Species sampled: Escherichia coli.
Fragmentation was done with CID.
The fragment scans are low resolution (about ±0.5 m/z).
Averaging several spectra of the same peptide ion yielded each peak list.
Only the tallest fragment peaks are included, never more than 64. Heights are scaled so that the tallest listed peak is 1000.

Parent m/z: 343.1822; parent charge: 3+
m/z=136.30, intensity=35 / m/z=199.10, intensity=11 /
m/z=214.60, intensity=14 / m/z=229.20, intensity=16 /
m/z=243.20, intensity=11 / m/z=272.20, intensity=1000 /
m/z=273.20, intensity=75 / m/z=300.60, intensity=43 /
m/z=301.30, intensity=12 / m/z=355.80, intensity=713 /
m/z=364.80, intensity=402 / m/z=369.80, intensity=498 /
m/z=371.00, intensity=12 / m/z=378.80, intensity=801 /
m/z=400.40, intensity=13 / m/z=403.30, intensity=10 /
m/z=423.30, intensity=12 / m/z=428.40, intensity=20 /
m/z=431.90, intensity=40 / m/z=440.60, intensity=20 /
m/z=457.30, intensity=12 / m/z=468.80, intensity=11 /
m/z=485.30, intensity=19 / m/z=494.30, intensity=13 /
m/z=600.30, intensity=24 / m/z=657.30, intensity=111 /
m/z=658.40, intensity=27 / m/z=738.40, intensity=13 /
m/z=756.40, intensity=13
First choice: YHIADGVPR
Posterior probability: 0.98
Theoretical neutral mass: 1026.5247 Da; Explained intensity: 63%; Bond coverage: 4 of 8; Protein's organism: Escherichia coli
Peaks accounted for: [(272.20, "y2"), (300.60, "b5++"), (369.80, "b7-H2O++"), (378.80, "b7++"), (485.30, "b4"), (600.30, "b5"), (657.30, "b6"), (658.40, "b6 isotope"), (756.40, "b7")]